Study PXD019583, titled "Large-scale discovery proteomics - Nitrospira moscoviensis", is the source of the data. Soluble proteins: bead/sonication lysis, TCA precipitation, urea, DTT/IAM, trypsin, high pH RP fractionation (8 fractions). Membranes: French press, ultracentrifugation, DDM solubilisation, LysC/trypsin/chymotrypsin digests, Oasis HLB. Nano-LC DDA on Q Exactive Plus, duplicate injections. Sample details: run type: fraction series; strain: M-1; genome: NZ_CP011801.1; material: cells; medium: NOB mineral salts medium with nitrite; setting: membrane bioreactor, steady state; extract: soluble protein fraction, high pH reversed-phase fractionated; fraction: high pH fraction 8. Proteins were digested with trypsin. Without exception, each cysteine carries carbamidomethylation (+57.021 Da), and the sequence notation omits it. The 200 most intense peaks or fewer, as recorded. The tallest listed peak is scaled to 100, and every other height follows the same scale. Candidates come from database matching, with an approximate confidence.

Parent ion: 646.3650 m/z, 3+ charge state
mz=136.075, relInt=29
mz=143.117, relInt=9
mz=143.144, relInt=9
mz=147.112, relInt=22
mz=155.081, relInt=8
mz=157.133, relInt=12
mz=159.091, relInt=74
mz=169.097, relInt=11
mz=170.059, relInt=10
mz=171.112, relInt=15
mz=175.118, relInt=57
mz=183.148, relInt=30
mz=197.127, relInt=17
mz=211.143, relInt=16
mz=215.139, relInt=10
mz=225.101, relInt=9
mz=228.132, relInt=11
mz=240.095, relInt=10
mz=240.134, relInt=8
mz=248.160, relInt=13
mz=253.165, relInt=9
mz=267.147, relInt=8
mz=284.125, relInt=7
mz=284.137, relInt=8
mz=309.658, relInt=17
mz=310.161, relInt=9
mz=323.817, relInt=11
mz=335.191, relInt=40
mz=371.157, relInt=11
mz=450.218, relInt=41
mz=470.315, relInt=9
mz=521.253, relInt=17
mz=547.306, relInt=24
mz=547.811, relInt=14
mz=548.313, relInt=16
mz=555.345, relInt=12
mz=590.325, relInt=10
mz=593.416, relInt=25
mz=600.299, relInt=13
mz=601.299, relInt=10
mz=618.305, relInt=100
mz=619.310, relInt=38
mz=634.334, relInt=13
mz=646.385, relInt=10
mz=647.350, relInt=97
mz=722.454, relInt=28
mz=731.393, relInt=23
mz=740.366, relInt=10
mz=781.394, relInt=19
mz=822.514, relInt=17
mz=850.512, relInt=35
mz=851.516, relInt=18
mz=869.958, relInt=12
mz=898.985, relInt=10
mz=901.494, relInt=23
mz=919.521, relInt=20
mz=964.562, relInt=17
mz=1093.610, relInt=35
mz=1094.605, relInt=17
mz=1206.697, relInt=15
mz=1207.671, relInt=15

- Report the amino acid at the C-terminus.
  It is lysine (K).

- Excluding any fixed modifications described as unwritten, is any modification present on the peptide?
  Yes, it is modified: deamidation on N14.

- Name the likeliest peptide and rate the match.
  #1 IRPILEQWGLLPAN[Deamidated]STK	near certain, 99%

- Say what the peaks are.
  147.112 is y1, 248.160 is y2, 335.191 is y3, 450.218 is y4, 521.253 is y5, 618.305 is y6, 309.658 is y6^2, 731.393 is y7, 901.494 is y9, 593.416 is b5, 722.454 is b6, 850.512 is b7, 1093.610 is b9, 547.306 is b9^2, 1206.697 is b10, 600.299 is y6-H2O, 253.165 is b2-NH3, 175.118 is b3-H2O^2, 822.514 is a7, 143.117 is internal GL-CO, 169.097 is internal PA, 171.112 is internal GL, 183.148 is internal PI-CO, 211.143 is internal PI, 284.125 is internal PAN[Deamidated], 371.157 is internal PAN[Deamidated]S, 159.091 is imm. W, 310.161 is y6^2 isotope, 547.811 is b9^2 isotope, 548.313 is b9^2 2nd isotope, 601.299 is y6-H2O isotope, 619.310 is y6 isotope, 851.516 is b7 isotope, 1094.605 is b9 isotope

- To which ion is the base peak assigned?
  That's y6 at m/z 618.305, in other words the last 6 residues (PANSTK), charge 1+.

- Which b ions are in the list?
  b5, b6, b7, b9 and b10.

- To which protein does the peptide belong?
  Putative Universal stress protein (NITMOv2_1043, A0A0K2G9E5), residues 61 to 77.